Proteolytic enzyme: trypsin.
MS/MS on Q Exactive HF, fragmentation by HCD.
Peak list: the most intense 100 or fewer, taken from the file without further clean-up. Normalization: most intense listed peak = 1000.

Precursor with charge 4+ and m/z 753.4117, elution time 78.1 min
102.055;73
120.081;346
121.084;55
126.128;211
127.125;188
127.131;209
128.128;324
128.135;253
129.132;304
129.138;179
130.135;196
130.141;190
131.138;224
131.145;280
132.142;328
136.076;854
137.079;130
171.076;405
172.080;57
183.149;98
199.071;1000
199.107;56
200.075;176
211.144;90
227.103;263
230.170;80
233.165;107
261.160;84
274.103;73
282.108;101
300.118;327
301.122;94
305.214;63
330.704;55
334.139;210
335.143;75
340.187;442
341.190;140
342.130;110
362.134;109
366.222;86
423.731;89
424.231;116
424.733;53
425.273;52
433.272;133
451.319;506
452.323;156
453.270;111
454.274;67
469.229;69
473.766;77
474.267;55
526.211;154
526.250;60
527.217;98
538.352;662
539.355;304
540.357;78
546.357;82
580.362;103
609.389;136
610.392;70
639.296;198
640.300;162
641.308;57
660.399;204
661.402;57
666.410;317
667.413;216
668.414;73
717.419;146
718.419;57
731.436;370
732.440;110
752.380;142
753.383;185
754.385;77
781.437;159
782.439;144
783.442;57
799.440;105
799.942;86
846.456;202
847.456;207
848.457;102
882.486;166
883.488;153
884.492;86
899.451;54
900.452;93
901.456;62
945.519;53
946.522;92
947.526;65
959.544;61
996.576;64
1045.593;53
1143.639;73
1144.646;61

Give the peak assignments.
102.055 E immonium, 126.128 reporter ion, 127.125 reporter ion, 127.131 reporter ion, 128.128 reporter ion, 128.135 reporter ion, 129.132 reporter ion, 129.138 reporter ion, 130.135 reporter ion, 130.141 reporter ion, 131.138 reporter ion, 131.145 reporter ion, 132.142 reporter ion, 305.214 cleaved tag, 423.731 y4++, 433.272 b1+, 451.319 y1+, 452.323 y1+ isotope, 546.357 b2+, 580.362 y2+, 660.399 b3+, 661.402 b3+ isotope, 717.419 y3+, 718.419 y3+ isotope, 731.436 b4+, 732.440 b4+ isotope, 799.440 y11++, 799.942 y11++ isotope, 846.456 y4+, 847.456 y4+ isotope, 848.457 y4+ 2nd isotope, 959.544 y5+

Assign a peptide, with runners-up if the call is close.
(tmtpro)-QLNAPLEEVDPEIADIIEHEK(tmtpro)
How sure: 0.99
Competing matches: -

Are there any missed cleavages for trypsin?
No, none.